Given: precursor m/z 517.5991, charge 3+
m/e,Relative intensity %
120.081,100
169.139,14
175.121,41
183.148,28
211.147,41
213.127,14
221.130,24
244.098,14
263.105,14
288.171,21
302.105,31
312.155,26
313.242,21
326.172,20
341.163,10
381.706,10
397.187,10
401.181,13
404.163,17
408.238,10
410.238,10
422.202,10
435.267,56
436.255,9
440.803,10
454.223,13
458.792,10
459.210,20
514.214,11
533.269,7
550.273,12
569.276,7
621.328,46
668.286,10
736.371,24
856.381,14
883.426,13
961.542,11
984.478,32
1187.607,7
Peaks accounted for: y1 (175.121) | y3 (435.267) | y5 (621.328) | y6 (736.371) | y7 (883.426) | y8 (984.478) | b3 (244.098) | b5 (454.223) | y4-NH3 (533.269) | internal-DPL (326.172) | imm F (120.081)
Likeliest peptide: AGDPLITFDADFIR [secure]
Mods: none; Formula: C71H107N17O22; Monoisotopic mass: 1549.7777 Da; Error: -1.4 ppm; From protein: PTS system mannose-specific EIIBCA component (ptsM, Q46072); Protein's organism: Corynebacterium glutamicum

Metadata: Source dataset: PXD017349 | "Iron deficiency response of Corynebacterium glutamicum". The sample derives from Corynebacterium glutamicum ATCC 13032. Protease: trypsin. The measurements were made on TripleTOF 6600.